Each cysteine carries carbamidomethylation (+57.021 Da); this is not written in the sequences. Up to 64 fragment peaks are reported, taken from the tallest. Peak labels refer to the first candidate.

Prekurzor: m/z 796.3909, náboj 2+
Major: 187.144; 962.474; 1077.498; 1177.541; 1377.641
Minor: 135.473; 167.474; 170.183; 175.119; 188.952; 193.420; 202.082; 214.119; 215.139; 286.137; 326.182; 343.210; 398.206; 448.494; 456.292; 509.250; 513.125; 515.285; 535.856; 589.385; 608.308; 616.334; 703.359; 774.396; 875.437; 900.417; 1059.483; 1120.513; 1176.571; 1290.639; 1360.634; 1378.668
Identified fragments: y1 175.119, y3 343.210, y4 456.292, y5 616.334, y6 703.359, y7 774.396, y8 875.437, y9 962.474, y10 1077.498, y11 1176.571, y13 1377.641, b2 215.139, b5 515.285, y3-NH3 326.182, y10-H2O 1059.483, y13-NH3 1360.634, b4-H2O 398.206, a2 187.144, SN internal 202.082, NV internal 214.119
Top hit: TISNVDSTASCLPAR
Certainty: confident, 99%
Lower-ranked matches: -
PTMs: only the fixed ones | Mass error: +0.0 ppm | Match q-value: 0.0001 | Neutral mass: 1590.767 Da

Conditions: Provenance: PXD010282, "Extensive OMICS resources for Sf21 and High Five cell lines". Organisms in this study: Spodoptera frugiperda and Trichoplusia ni. Sample conditions: strain: High Five; material: cells; extract: tryptic peptides, high pH reversed-phase prefractionated; method: MaxQuant Andromeda peak list, HCD FTMS. The proteins were cleaved with trypsin. Note that fragments of known charge are reported as if singly charged.